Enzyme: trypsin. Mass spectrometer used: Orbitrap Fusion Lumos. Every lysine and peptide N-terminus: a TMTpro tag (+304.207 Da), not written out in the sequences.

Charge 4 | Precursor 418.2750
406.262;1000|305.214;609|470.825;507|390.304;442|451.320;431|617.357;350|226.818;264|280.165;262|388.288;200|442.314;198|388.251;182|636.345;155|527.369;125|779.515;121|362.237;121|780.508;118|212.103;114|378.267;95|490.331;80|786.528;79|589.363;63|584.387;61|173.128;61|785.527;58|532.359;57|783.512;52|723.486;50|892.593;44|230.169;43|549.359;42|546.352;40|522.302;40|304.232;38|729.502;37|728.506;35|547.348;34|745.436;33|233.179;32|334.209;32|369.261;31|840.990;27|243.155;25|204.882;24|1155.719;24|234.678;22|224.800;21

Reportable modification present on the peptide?
No, there is none to report.

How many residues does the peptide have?
7 amino acid residues.

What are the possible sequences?
1. TPNLGKK - secure

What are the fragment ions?
212.103 -> internal-PN, 305.214 -> cleaved tag, 378.267 -> a1, 406.262 -> b1, 442.314 -> y2²⁺, 451.320 -> y1, 470.825 -> y3²⁺, 490.331 -> internal-GK, 527.369 -> y4²⁺, 584.387 -> y5²⁺, 589.363 -> a3, 617.357 -> b3

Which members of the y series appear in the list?
y1, y2, y3, y4 and y5.

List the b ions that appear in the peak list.
b1 and b3.